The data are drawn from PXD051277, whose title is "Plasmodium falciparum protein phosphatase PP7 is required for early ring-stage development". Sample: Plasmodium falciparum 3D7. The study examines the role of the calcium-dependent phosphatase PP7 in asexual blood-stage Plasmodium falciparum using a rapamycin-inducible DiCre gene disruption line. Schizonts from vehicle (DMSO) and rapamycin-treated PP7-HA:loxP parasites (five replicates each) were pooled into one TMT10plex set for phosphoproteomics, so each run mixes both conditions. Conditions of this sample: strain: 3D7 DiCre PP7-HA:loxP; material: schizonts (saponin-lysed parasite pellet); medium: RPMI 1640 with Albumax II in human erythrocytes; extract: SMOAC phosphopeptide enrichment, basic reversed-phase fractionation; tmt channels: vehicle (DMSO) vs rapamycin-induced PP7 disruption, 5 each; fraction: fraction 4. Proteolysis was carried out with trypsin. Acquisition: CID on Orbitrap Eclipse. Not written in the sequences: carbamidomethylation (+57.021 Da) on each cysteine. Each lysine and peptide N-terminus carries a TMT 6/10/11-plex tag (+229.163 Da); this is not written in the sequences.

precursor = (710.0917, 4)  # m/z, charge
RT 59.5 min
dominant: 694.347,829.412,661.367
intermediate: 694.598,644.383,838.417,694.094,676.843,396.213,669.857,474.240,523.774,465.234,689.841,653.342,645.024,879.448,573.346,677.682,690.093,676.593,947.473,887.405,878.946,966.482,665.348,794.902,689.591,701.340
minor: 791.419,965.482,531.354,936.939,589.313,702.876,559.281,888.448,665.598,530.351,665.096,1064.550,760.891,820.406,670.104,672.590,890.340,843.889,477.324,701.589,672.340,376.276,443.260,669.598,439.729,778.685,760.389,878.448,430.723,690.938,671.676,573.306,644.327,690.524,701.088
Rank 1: ETIAM[Oxidation]SSVSS[Phospho]DVQYERDHTK [95%]
Modified residues: oxidation on M5 and phosphorylation on S10
Chemical formula: C110[13C]8H192N29[15N]2O45PS
Theoretical neutral mass: 2836.3356 Da
Precursor error: +0.7 ppm
Explained intensity: 44%
Bonds covered: 14 of 19
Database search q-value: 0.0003
Source protein: Uncharacterized protein (PF3D7_1344700, A0A5K1K8X4)
Location: 590-609
Protein's organism: Plasmodium falciparum
Measured neutral mass: 2836.338 Da
Ions assigned: 376.276 -> y1, 443.260 -> y5++, 477.324 -> y2, 573.346 -> b3, 589.313 -> y7++, 644.383 -> b4, 653.342 -> y8++, 694.094 -> precursor-CH4SO++++, 694.347 -> precursor-CH4SO++++ isotope, 694.598 -> precursor-CH4SO++++ 2nd isotope, 702.876 -> y9++, 760.389 -> y10++, 760.891 -> y10++ isotope, 791.419 -> b5, 794.902 -> y11-H3PO4++, 838.417 -> y12-H3PO4++, 843.889 -> y11++, 878.448 -> b6, 887.405 -> y12++, 936.939 -> y13++, 947.473 -> b7-H2O, 965.482 -> b7, 1064.550 -> b8